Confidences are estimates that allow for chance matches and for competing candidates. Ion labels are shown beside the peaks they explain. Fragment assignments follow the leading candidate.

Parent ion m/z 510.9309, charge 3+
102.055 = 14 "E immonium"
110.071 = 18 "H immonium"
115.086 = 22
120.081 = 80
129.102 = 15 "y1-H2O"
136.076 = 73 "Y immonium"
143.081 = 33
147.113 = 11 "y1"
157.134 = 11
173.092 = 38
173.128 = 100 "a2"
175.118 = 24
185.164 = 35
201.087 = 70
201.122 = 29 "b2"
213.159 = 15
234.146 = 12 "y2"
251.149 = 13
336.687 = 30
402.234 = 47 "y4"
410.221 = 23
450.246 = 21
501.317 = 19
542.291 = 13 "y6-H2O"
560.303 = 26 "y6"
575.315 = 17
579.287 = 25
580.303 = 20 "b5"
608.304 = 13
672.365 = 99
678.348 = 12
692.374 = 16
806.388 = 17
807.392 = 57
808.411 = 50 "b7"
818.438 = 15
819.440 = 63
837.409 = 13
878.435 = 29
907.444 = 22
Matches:
- SLIHEIDYGTPASK (0.99)
Modifications: none
Theoretical neutral mass: 1529.7726 Da
Error: -1.1 ppm
Bonds covered: 7 of 13
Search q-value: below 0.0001
Observed mass: 1529.771 Da
Stretches of unproven order: S1-L2, I3-E5, I6-D7, G9-T10, P11-A12

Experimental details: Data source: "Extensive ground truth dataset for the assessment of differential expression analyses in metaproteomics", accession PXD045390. The proteins underwent trypsin digestion. Acquisition: HCD on Orbitrap Exploris 480.